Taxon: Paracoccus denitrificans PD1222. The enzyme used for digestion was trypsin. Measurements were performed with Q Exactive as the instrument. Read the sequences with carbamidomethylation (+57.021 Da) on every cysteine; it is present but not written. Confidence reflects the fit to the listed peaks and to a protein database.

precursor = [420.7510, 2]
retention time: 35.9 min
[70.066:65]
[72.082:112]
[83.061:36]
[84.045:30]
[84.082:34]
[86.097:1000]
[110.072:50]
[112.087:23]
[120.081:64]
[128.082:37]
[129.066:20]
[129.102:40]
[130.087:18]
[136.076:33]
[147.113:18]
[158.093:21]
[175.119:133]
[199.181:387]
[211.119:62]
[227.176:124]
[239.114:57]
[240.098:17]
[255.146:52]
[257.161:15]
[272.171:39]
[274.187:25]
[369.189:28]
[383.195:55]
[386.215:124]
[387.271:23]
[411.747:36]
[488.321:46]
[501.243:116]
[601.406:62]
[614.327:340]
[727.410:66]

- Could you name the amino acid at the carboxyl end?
  Arginine, R.

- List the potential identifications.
  LLIDNPR
Estimated confidence: firm

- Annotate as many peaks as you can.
  70.066 imm(P), 86.097 imm(L/I), 112.087 imm(R-17), 158.093 y1-17, 175.119 y1, 199.181 a2, 227.176 b2, 255.146 y2-17, 272.171 y2, 369.189 y3-17, 386.215 y3, 411.747 p-18^2+, 501.243 y4, 614.327 y5, 727.410 y6

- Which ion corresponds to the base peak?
  The m/z 86.097 peak is imm(L/I), meaning the immonium ion of leucine or isoleucine.

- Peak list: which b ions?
  b2.

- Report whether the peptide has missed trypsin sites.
  It has none.